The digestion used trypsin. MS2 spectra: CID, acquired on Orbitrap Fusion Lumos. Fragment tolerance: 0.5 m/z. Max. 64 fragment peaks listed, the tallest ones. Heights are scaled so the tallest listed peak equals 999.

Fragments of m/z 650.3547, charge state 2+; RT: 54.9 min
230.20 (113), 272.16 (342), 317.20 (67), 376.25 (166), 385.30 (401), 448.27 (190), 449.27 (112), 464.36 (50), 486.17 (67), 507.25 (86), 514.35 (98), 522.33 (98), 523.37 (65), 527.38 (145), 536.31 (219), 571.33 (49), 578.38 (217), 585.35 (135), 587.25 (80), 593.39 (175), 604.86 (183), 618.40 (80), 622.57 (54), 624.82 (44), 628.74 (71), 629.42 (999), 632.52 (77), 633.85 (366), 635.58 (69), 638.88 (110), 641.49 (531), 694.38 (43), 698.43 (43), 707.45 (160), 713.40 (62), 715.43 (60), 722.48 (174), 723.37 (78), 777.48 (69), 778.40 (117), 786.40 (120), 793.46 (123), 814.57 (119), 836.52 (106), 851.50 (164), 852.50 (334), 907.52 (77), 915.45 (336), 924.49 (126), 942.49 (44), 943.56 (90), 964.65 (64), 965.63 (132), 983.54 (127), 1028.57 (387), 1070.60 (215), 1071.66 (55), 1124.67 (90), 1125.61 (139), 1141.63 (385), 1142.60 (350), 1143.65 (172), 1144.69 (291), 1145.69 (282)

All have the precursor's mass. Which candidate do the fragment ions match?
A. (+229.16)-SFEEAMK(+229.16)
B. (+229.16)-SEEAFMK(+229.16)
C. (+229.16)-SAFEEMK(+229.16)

Answer: A

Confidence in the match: firm
Explained peaks: [(317.20, "b1"), (376.25, "y1"), (464.36, "b2"), (507.25, "y2"), (578.38, "y3"), (593.39, "b3"), (641.49, "precursor-H2O++"), (694.38, "a4"), (707.45, "y4"), (722.48, "b4"), (723.37, "b4 isotope"), (793.46, "b5"), (836.52, "y5"), (924.49, "b6"), (983.54, "y6")]